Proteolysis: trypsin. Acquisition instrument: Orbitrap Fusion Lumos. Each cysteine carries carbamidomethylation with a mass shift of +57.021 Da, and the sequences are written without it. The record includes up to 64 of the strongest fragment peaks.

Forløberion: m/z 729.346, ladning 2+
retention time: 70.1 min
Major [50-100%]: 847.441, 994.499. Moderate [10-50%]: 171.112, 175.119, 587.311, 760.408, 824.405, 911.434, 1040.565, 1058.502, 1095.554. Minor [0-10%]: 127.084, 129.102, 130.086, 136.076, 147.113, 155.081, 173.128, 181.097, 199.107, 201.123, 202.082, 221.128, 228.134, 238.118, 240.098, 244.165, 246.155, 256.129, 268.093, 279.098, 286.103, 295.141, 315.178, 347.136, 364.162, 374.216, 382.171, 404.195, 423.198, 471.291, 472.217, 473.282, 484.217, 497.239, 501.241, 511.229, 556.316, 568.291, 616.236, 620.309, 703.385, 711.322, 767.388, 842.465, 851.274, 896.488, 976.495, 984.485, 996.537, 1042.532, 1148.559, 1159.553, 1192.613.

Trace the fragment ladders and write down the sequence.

The precursor at m/z 729.346, charge 2+, has a neutral mass of 1456.677 Da.

Reading the y ions from the C-terminus, with water plus a proton (19.018) as the start:
y1 175.119: +156.101 = R
y2 246.155: +71.036 = A
y3 374.216: +128.061 = Q
y4 473.282: +99.066 = V
y5 620.309: +147.027 = M(+15.99)
y6 767.388: +147.079 = F
y7 824.405: +57.017 = G
y8 911.434: +87.029 = S
y9 1058.502: +147.068 = F
y10 1159.553: +101.051 = T
Intact peptide (MH+) less the final y ion: 298.13 = a stretch of undetermined residues

These steps get as far as (298.13 Da)TFSGFM[+15.9949]VQAR, leaving the gaps open.

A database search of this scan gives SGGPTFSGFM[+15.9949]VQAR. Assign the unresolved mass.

- SGGP: calculated 298.128, observed 298.13
Its calculated mass is 1456.677 Da, and the precursor gives 1456.677.

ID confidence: 0.99
Peak labels:
ion	m/z
y8-CH4SO	847.44
y8	911.43
y7-CH4SO	760.41
y9	1058.50
y10-CH4SO	1095.55
y7	824.41
y1	175.12
y10	1159.55
int. GPT-H2O	238.12
y6-CH4SO	703.39
b5-H2O	382.17
y3	374.22
y4	473.28
int. GPT	256.13
y5	620.31
y7-NH3++	404.20
b3	202.08
y5-CH4SO	556.32
y6	767.39
y11-CH4SO	1192.61
y2	246.16